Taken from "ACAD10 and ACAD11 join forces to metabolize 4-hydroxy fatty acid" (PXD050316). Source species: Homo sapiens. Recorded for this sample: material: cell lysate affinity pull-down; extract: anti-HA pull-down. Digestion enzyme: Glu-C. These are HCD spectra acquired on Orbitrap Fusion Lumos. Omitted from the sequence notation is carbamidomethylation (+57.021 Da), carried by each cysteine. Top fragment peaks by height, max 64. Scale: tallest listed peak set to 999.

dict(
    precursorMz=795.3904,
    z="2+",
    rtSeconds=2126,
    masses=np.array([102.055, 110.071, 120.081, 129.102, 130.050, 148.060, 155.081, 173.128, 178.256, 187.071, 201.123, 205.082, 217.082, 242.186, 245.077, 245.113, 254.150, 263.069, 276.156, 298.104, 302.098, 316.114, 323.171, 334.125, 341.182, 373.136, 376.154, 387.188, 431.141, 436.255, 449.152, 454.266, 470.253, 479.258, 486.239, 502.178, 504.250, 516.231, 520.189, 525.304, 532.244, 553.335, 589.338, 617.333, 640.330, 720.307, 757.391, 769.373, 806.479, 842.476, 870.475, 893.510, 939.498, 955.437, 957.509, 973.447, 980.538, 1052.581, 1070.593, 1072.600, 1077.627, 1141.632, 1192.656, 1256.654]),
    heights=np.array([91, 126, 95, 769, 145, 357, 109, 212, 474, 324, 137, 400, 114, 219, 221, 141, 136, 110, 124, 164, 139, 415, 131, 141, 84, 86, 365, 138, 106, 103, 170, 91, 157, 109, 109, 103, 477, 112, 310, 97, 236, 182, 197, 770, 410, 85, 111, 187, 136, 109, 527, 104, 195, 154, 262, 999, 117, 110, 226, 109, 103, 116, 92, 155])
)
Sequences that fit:
1) LKM[Oxidation]DLPGVSIADEGE (99%)
Mods: oxidation on M3
Cleavages seen: 10 of 14
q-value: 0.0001
Source protein: pre-rRNA 2'-O-ribose RNA methyltransferase FTSJ3 (FTSJ3, Q8IY81)
Location: 403-417
Organism: Homo sapiens
Precursor neutral mass: 1588.766 Da
Residues the ladder does not order: L1-K2, M3-D4, P6-V8
Annotated peaks: 102.06 Imm-E, 130.05 y1-H2O, 148.06 y1, 155.08 internal PG, 173.13 internal SI-CO, 187.07 y2-H2O, 201.12 internal SI, 205.08 y2, 217.08 internal DE-CO, 242.19 b2, 245.08 internal DE, 254.15 internal PGV, 263.07 internal M[Oxidation]D, 302.10 internal DEG, 316.11 y3-H2O, 334.13 y3, 341.18 internal PGVS, 373.14 internal ADEG, 376.15 internal M[Oxidation]DL, 387.19 internal SIAD, 431.14 y4-H2O, 449.15 y4, 454.27 internal PGVSI, 470.25 b9-H2O²⁺, 479.26 b9²⁺, 486.24 b4-H2O, 502.18 y5-H2O, 504.25 b4, 520.19 y5, 525.30 internal PGVSIA, 553.34 b5-CH4SO, 589.34 a5, 617.33 b5, 720.31 y7, 806.48 b8-CH4SO, 842.48 a8, 870.48 b8, 893.51 b9-CH4SO, 939.50 b9-H2O, 955.44 y10-H2O, 957.51 b9, 973.45 y10, 1052.58 b10-H2O, 1070.59 b10, 1077.63 b11-CH4SO, 1141.63 b11, 1192.66 b12-CH4SO, 1256.65 b12